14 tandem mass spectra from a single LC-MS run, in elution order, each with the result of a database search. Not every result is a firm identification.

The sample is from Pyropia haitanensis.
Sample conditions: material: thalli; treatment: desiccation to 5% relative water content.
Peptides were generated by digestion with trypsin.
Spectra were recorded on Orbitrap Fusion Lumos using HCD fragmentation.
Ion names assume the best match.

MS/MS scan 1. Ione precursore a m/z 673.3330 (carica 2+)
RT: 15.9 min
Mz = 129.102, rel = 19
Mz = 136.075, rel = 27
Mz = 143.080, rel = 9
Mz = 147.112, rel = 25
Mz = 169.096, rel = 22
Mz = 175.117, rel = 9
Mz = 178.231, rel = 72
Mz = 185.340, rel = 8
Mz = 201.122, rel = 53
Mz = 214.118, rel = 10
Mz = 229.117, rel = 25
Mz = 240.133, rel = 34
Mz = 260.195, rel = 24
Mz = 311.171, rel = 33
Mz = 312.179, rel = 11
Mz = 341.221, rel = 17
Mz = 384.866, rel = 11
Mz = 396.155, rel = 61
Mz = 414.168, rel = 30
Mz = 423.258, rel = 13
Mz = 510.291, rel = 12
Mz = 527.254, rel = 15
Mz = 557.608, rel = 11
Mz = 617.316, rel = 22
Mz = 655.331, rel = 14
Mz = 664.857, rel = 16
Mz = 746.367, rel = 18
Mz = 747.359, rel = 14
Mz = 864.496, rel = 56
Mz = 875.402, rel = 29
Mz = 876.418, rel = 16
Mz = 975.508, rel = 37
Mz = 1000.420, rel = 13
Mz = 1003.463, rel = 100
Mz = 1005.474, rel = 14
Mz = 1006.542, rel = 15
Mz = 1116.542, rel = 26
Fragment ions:
175.117 → y1
617.316 → y5
746.367 → y6
875.402 → y7
1003.463 → y9
1116.542 → y10
229.117 → b2
201.122 → a2
341.221 → int. VIGA
136.075 → Imm-Y
Proposed sequence: EVIGAEEYAHAR via the M+1 peak, very strong
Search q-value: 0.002 | Residues the ladder does not order: E1-V2, G4-A5, Y8-A11

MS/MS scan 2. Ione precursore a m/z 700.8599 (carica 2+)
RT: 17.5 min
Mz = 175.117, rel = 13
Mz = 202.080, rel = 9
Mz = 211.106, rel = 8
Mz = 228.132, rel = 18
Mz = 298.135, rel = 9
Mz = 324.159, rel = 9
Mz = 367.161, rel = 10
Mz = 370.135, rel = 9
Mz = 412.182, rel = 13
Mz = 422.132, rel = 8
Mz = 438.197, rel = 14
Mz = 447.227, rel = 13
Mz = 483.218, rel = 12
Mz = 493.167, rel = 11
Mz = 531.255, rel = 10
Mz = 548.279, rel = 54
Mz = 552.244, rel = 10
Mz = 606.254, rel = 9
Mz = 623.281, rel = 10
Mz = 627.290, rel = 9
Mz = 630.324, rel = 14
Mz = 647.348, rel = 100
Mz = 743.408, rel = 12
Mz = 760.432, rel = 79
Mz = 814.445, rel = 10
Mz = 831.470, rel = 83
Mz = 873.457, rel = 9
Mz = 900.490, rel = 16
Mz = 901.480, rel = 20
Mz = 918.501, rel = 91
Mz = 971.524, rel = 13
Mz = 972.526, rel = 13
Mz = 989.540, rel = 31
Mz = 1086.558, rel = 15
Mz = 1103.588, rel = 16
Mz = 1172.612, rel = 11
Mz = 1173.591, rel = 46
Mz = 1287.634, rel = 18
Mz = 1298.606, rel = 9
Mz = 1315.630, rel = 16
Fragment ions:
175.117 → y1
447.227 → y4
548.279 → y5
647.348 → y6
760.432 → y7
831.470 → y8
918.501 → y9
989.540 → y10
1086.558 → y11
1173.591 → y12
1287.634 → y13
228.132 → b2
412.182 → b4
483.218 → b5
531.255 → y5-NH3
630.324 → y6-NH3
743.408 → y7-NH3
814.445 → y8-NH3
900.490 → y9-H2O
901.480 → y9-NH3
971.524 → y10-H2O
972.526 → y10-NH3
211.106 → b2-NH3
298.135 → b3-NH3
552.244 → b6-H2O
623.281 → b7-H2O
370.135 → int. NSN[Ammonia-loss]A
Proposed sequence: INSN[Ammonia-loss]ASAIVTNSAR, moderate

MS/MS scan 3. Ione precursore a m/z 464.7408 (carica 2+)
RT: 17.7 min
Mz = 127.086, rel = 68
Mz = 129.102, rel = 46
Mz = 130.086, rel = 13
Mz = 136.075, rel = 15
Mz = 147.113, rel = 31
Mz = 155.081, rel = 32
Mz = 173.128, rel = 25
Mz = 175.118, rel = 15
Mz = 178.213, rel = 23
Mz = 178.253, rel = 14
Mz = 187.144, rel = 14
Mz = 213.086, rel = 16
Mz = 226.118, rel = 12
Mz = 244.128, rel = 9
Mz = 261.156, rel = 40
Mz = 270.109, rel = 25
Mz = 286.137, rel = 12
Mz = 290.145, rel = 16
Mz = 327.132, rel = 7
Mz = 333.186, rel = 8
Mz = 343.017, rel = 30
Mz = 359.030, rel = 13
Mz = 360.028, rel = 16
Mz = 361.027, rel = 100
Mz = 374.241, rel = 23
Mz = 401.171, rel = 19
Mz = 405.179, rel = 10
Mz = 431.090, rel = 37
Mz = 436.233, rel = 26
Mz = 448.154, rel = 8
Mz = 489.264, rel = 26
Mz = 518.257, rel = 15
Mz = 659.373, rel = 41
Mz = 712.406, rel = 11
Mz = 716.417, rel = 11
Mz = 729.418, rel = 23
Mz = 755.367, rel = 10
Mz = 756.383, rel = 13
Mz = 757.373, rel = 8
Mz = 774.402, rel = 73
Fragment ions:
147.113 → y1
261.156 → y2
374.241 → y3
489.264 → y4
659.373 → y6
774.402 → y7
436.233 → y8++
155.081 → b2
270.109 → b3
327.132 → b4
129.102 → y1-H2O
130.086 → y1-NH3
244.128 → y2-NH3
756.383 → y7-H2O
757.373 → y7-NH3
127.086 → a2
213.086 → int. PN[Deamidated]
401.171 → int. N[Deamidated]GLD
Proposed sequence: GPN[Deamidated]GLDLNK, very strong
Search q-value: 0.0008 | Residues the ladder does not order: none

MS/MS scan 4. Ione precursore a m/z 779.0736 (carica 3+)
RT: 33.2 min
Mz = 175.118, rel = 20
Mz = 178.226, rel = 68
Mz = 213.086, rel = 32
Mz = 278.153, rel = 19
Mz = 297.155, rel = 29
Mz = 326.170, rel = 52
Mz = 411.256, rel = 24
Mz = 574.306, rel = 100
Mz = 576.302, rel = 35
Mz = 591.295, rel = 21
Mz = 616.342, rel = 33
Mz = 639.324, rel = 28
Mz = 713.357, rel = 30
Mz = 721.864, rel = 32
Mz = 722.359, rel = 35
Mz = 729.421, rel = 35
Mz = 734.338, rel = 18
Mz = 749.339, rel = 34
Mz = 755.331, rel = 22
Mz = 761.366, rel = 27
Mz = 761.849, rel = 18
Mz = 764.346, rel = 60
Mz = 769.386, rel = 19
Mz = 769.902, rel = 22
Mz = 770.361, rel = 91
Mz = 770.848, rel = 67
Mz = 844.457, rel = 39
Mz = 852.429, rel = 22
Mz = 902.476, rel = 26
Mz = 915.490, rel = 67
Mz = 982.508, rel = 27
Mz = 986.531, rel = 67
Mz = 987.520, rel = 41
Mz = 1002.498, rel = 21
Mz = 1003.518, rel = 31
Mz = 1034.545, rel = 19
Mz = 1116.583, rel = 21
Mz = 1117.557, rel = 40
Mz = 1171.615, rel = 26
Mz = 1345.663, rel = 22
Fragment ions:
175.118 → y1
616.342 → y5
729.421 → y6
844.457 → y7
915.490 → y8
986.531 → y9
1171.615 → y11
639.324 → b5
1034.545 → b10
Proposed sequence: IM[Oxidation]IHQPLGGAQGQAADIEIQAR via the M+2 peak, strong
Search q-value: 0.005 | Residues the ladder does not order: I1-Q5, P6-A10, G12-Q13, E18-A21

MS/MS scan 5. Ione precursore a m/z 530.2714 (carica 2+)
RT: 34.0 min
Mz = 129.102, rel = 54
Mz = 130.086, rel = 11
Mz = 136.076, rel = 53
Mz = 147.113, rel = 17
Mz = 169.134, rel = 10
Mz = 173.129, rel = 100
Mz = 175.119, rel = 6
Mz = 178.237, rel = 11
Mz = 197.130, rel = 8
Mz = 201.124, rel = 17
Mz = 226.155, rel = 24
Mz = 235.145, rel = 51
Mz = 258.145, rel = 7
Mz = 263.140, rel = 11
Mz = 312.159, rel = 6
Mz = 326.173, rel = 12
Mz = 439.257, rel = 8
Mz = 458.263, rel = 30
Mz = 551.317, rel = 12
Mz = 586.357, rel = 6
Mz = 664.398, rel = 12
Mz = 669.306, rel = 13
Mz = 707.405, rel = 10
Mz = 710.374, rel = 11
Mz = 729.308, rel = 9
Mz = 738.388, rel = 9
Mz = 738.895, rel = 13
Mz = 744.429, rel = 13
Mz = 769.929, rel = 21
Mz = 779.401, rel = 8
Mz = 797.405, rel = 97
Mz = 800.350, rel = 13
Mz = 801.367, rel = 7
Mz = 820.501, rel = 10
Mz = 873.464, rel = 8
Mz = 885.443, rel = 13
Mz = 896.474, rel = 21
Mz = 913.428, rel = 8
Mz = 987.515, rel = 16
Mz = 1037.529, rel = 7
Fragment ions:
147.113 → y1
710.374 → y6
797.405 → y7
896.474 → y8
263.140 → b2
729.308 → b6
800.350 → b7
913.428 → b8
129.102 → y1-H2O
130.086 → y1-NH3
779.401 → y7-H2O
235.145 → a2
136.076 → Imm-Y
Proposed sequence: YVSLEDAIK with a sodium ion in place of a proton (+21.982 Da); the site is not settled, strong

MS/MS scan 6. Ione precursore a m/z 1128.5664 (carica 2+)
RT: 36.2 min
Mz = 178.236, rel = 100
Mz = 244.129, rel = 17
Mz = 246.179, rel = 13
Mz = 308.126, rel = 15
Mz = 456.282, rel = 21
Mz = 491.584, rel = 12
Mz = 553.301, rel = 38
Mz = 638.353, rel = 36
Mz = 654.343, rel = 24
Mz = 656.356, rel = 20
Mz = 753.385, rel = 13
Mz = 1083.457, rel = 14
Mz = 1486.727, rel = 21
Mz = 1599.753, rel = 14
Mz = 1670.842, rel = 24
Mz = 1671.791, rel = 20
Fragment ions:
246.179 → y2
638.353 → y5
1599.753 → y14
244.129 → b2
456.282 → b4
656.356 → b6
753.385 → b7-NH3
Proposed sequence: KDVLEANSM[Oxidation]NSIDAITYQVK via the M+1 peak, strong
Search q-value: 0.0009 | Residues the ladder does not order: K1-D2, V3-L4, E5-A6, N7-I15, T16-Q18, V19-K20

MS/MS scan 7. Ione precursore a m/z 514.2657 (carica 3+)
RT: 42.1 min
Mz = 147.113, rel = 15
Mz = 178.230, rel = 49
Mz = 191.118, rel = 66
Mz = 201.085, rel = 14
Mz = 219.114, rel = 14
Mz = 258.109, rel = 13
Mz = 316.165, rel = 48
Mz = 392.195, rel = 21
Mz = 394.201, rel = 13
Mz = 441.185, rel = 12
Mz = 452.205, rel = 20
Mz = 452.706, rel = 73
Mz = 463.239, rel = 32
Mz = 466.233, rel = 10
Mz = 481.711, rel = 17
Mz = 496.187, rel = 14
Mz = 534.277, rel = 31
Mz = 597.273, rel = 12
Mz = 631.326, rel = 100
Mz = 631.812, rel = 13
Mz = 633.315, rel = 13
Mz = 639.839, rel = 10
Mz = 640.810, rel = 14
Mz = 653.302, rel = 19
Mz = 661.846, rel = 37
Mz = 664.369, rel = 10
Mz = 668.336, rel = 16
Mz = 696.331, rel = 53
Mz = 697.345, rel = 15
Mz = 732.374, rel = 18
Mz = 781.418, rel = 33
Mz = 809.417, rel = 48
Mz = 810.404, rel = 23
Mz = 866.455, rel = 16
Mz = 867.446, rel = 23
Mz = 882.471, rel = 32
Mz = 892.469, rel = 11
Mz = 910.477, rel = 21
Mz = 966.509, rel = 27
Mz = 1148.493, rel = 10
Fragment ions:
147.113 → y1
392.195 → y4
463.239 → y5
534.277 → y6
631.326 → y7
316.165 → y7++
732.374 → y8
661.846 → y14++
219.114 → b2
597.273 → b6
696.331 → b7
809.417 → b8
910.477 → b9
892.469 → b9-H2O
191.118 → a2
668.336 → a7
882.471 → a9
Proposed sequence: AFGAEVVLTPAAGGMK plus a sodium ion in place of a proton (+21.982 Da), site not determined, strong

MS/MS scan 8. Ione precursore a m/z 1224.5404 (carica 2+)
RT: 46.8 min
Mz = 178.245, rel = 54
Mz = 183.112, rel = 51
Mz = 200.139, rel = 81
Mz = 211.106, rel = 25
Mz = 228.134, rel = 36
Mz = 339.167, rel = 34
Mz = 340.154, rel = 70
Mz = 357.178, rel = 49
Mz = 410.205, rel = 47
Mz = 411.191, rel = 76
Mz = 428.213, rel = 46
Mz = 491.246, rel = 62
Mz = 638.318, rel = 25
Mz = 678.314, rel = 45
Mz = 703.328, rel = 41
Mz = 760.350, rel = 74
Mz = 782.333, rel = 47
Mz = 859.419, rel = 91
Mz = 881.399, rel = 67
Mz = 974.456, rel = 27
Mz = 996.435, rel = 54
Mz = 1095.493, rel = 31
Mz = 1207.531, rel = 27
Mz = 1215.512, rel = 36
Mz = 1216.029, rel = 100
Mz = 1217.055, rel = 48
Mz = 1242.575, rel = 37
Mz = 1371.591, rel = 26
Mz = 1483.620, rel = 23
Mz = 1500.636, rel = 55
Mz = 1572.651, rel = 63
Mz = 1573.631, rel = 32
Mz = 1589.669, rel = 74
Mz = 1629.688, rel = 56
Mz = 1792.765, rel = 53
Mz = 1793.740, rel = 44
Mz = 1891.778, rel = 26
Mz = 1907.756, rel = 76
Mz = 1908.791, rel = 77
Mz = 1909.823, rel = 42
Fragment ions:
491.246 → y4
703.328 → y6
760.350 → y7
859.419 → y8
996.435 → y9
1095.493 → y10
1242.575 → y11
1371.591 → y12
1500.636 → y13
1629.688 → y14
1792.765 → y15
1907.756 → y16
228.134 → b2
357.178 → b3
428.213 → b4
1589.669 → b13
1483.620 → y13-NH3
211.106 → b2-NH3
339.167 → b3-H2O
340.154 → b3-NH3
410.205 → b4-H2O
411.191 → b4-NH3
638.318 → b6-H2O
1572.651 → b13-NH3
200.139 → a2
1216.029 → prec-NH3++
Proposed sequence: QVEAIDYEEEFVDVGPDSQEK with a sodium ion in place of a proton (+21.982 Da); the site is not settled, strong

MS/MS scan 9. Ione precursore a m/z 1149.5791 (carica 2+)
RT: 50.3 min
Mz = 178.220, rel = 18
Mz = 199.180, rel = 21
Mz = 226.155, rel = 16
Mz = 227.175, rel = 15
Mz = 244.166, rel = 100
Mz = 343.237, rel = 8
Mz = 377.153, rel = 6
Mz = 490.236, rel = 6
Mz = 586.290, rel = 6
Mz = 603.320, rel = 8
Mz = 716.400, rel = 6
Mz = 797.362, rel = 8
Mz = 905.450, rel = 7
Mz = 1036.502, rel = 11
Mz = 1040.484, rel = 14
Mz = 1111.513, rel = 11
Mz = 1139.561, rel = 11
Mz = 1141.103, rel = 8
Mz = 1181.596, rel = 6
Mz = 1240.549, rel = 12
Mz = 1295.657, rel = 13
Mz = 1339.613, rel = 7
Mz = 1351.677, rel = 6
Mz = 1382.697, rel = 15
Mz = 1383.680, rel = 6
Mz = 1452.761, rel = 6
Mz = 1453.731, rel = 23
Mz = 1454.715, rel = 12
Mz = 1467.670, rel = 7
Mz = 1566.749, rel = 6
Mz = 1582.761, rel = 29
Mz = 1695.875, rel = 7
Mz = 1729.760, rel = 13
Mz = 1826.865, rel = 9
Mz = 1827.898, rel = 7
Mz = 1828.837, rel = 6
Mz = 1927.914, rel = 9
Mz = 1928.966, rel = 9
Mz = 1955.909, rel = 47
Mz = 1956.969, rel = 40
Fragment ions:
244.166 → y2
343.237 → y3
797.362 → y7
1040.484 → y10
1139.561 → y11
1295.657 → y13
1382.697 → y14
1453.731 → y15
1582.761 → y16
905.450 → y18++
1036.502 → y20++
227.175 → b2
603.320 → b5
716.400 → b6
1826.865 → b18
1955.909 → b19
226.155 → y2-H2O
586.290 → b5-NH3
199.180 → a2
Proposed sequence: IIFDNLEASGVVATASSEEVPK and a sodium ion in place of a proton (+21.982 Da), position not fixed by the fragments, strong

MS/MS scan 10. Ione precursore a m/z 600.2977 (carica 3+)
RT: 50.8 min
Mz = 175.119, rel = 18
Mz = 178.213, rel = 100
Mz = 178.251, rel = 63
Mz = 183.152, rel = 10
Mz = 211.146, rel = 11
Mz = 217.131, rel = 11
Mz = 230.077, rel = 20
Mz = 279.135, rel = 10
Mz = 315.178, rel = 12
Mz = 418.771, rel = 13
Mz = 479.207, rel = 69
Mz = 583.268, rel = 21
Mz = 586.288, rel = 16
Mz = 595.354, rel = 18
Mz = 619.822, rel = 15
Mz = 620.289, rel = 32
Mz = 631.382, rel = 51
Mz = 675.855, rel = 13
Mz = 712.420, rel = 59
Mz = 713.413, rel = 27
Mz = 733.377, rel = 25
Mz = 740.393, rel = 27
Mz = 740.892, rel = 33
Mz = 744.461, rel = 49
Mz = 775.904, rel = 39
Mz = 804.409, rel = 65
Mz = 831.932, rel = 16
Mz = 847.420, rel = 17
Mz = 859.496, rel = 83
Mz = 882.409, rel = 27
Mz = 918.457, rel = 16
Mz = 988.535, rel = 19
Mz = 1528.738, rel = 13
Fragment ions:
175.119 → y1
620.289 → y5
733.377 → y6
804.409 → y7
988.535 → y9
740.393 → y13++
775.904 → y14++
882.409 → b8
740.892 → y13++ M+1
Proposed sequence: M[Oxidation]TAELINAIAIEQGMR with a sodium ion in place of a proton (+21.982 Da) (unlocalised), strong

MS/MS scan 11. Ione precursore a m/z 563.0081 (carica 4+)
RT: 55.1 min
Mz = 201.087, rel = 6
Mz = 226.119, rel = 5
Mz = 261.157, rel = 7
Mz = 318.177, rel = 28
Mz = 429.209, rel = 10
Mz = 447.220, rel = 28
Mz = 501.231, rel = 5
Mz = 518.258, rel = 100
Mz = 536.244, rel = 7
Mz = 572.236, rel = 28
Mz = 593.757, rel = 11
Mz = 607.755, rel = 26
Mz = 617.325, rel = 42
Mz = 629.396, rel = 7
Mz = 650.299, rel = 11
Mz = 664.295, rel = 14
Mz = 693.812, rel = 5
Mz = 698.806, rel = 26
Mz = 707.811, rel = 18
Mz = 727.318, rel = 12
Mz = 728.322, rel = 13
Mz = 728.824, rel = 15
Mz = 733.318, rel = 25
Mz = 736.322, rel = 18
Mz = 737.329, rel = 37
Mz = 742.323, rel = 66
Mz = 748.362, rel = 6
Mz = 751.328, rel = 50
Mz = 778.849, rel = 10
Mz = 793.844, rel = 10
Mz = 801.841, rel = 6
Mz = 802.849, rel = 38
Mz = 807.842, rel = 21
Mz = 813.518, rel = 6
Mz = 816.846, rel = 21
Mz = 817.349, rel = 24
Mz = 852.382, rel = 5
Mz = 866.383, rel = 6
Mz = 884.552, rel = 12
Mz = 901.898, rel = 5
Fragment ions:
261.157 → y2
318.177 → y3
518.258 → y5
617.325 → y6
748.362 → y7
901.898 → y17++
447.220 → b4
501.231 → y5-NH3
742.323 → y14-NH3++
429.209 → b4-H2O
Proposed sequence: GEFLSNTQLDALSSMVAEGNK with a calcium ion in place of two protons (+37.947 Da); the site is not settled, weak

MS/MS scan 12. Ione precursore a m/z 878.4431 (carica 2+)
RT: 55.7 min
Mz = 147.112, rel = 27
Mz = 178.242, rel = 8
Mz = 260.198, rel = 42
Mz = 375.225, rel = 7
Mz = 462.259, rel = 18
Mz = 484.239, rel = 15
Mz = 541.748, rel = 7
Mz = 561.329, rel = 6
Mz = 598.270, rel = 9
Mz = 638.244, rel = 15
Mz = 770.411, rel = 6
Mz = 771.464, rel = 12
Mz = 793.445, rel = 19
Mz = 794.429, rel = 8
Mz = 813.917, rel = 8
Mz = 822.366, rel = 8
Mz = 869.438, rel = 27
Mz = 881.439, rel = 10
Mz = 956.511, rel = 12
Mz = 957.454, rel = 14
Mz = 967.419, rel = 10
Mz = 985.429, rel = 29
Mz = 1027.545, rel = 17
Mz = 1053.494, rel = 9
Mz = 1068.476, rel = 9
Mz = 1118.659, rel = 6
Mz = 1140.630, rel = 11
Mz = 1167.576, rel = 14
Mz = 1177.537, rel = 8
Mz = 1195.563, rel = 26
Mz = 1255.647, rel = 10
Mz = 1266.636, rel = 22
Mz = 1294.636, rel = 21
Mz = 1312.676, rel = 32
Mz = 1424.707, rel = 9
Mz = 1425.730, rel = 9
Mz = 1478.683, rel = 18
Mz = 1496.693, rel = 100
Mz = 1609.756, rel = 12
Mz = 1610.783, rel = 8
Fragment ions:
147.112 → y1
260.198 → y2
375.225 → y3
462.259 → y4
561.329 → y5
771.464 → y7
1118.659 → y10
1255.647 → y11
1312.676 → y12
770.411 → y15++
813.917 → y16++
638.244 → b7
822.366 → b9
985.429 → b10
1195.563 → b12
1294.636 → b13
1496.693 → b15
1609.756 → b16
967.419 → b10-H2O
1177.537 → b12-H2O
1478.683 → b15-H2O
1167.576 → a12
1266.636 → a13
869.438 → prec-H2O++
Proposed sequence: ESGGLGDLAYPLVSDLK with a sodium ion in place of a proton (+21.982 Da) (unlocalised), strong

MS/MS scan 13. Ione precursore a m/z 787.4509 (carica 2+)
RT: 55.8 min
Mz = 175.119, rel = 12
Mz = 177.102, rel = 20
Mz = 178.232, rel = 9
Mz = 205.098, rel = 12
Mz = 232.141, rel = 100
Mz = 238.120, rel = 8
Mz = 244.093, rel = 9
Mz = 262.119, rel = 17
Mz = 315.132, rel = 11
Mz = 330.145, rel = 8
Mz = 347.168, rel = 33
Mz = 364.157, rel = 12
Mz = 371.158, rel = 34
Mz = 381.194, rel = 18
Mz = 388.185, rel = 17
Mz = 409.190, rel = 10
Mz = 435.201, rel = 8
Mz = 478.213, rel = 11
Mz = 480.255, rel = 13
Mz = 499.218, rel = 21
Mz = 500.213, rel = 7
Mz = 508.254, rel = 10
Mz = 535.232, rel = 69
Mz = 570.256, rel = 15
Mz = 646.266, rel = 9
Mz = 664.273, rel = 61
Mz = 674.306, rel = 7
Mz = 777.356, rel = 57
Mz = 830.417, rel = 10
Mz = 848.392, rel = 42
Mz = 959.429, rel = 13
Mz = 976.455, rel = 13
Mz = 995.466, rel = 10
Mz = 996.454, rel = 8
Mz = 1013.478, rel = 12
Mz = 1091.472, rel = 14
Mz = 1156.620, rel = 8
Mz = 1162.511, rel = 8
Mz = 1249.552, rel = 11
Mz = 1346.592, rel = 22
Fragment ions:
1156.620 → b12
Proposed sequence: LGAVLGPQAIVDAVTK, carrying a sodium ion in place of a proton (+21.982 Da) at an undetermined site, very weak; alternatively GFSRVEIAAIRAAGR, very weak
The evidence is split between these peptides.

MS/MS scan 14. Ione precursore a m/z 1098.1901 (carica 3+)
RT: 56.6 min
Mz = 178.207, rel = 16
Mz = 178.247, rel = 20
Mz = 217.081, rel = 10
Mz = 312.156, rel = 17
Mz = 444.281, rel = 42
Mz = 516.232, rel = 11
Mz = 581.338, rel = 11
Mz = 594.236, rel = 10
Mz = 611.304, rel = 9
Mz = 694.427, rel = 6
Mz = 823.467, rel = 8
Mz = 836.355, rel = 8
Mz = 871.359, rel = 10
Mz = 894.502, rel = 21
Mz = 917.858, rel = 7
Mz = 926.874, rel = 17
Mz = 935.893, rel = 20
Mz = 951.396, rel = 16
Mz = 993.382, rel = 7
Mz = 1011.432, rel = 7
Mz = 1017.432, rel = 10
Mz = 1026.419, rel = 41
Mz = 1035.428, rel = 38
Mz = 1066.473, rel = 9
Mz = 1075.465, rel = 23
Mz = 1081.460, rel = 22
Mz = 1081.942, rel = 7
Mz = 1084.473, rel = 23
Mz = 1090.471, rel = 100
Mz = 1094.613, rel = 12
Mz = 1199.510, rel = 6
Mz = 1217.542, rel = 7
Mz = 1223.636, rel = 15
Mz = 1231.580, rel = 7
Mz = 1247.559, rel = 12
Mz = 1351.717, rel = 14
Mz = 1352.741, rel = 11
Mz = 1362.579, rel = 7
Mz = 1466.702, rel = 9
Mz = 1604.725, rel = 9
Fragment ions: -
Proposed sequence: not identified